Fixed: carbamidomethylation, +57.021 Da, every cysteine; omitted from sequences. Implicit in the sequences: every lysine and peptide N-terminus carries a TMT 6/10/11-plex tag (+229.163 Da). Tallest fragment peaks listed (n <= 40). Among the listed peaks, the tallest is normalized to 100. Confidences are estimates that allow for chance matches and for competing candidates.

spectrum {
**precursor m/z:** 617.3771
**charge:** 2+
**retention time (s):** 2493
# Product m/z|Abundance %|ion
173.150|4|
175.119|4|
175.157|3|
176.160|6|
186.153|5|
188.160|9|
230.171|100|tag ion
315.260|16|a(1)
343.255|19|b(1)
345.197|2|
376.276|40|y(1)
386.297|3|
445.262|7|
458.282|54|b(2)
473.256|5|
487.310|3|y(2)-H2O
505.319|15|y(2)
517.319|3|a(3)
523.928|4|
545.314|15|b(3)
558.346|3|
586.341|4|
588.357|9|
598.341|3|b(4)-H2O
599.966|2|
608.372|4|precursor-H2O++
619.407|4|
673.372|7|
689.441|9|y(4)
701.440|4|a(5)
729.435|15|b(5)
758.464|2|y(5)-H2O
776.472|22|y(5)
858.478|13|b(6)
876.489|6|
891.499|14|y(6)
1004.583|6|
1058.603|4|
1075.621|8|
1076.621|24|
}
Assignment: LDSALEK, 0.95
Mods: only the fixed ones | Chemical formula: C49[13C]8H98N10[15N]2O17 | Theoretical neutral mass: 1232.7382 Da | Share of listed intensity explained: 73% | Observed mass: 1232.740 Da

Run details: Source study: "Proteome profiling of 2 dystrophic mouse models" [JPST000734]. The material is from Mus musculus. Sample details: strain: C57BL/6 background; material: tibialis anterior muscle; health: mixed: healthy and Duchenne muscular dystrophy models; time: 16 weeks of age; multiplexed genotypes: wild type, mdx, mdx52 (3 mice each); fraction: IEF fraction 40. The digestion used trypsin. Instrument used: Q Exactive. Fragmentation used: HCD.